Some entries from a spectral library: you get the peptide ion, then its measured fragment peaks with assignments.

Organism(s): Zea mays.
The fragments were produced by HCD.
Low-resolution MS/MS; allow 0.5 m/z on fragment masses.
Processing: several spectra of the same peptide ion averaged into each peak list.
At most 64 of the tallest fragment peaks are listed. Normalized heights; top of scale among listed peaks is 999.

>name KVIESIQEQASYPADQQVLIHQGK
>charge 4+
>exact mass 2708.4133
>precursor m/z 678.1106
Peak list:
(129.41 203)
(135.95 196)
(173.15 51)
(175.22 63)
(200.15 50) a2
(201.24 59)
(204.15 54) y2
(223.20 76)
(240.19 118)
(241.10 67)
(258.26 73)
(266.14 63)
(284.22 117)
(314.25 53) y3-H2O
(315.15 64) y3-NH3
(332.26 107) y3
(341.29 63) b3
(412.22 71)
(425.39 49)
(445.43 54)
(452.36 51)
(464.47 51) b8^2
(469.32 243) y4
(470.31 76)
(471.27 52)
(539.40 73) b5-H2O
(540.35 87) b5-NH3
(541.35 62)
(557.39 146) b5
(558.40 49) b5 M+1
(566.15 62)
(582.46 150) y5
(583.53 74)
(587.61 85)
(619.12 84) y11^2
(637.57 56)
(639.47 80)
(642.53 76) a6
(652.54 77) b6-H2O
(658.67 106) y12-H2O^2
(659.50 57)
(667.60 999) y12^2
(668.63 117)
(669.58 140)
(670.49 175) b6
(672.47 55)
(694.43 65)
(695.51 158) y6
(696.51 59) y6 M+1
(749.23 165) y13^2
(752.48 49)
(792.72 100) y14^2
(794.53 115) y7
(798.66 124) b7
(799.59 83)
(828.11 124) y15^2
(883.58 55)
(927.67 99) b8
(928.66 49) b8 M+1
(1033.64 55) y9-NH3
(1055.71 56)
(1165.68 90) y10
(1333.83 132) y12
(1334.79 105) y12 M+1
$$$$
Match probability: 0.99

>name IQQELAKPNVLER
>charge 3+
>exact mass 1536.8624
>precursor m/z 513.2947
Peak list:
(129.12 455)
(130.16 44)
(131.14 199)
(136.17 31)
(175.14 129) y1
(200.13 94)
(208.01 49)
(212.10 90)
(213.12 33)
(215.08 50)
(225.07 103) b2-NH3
(230.13 49)
(239.03 28)
(240.03 158)
(241.09 61)
(242.07 156) b2
(243.07 48)
(258.11 91)
(304.12 40) y2
(311.21 43)
(352.09 35) b3-H2O
(353.08 62) b3-NH3
(354.06 74)
(364.24 113) y6^2
(368.07 31)
(369.07 129)
(370.15 36)
(371.20 68)
(417.14 76) y3
(424.14 51)
(427.04 51)
(428.30 150) y7^2
(463.91 152) y8^2
(469.76 206)
(482.05 61)
(516.27 65) y4
(520.38 120) y9^2
(552.23 45)
(553.41 50)
(576.02 54)
(585.00 132) y10^2
(630.35 100) y5
(631.27 65)
(632.00 34)
(640.11 336)
(641.02 145)
(648.96 251) y11^2
(649.97 40)
(660.40 51)
(684.32 36)
(695.44 52)
(704.21 182)
(704.98 144)
(712.93 70) y12^2
(727.33 999) y6
(728.33 381) y6 M+1
(729.34 44)
(855.44 132) y7
(856.42 61) y7 M+1
(926.40 178) y8
(927.45 99) y8 M+1
(1039.49 96) y9
(1040.46 71) y9 M+1
(1168.53 39) y10
$$$$
Match probability: 0.99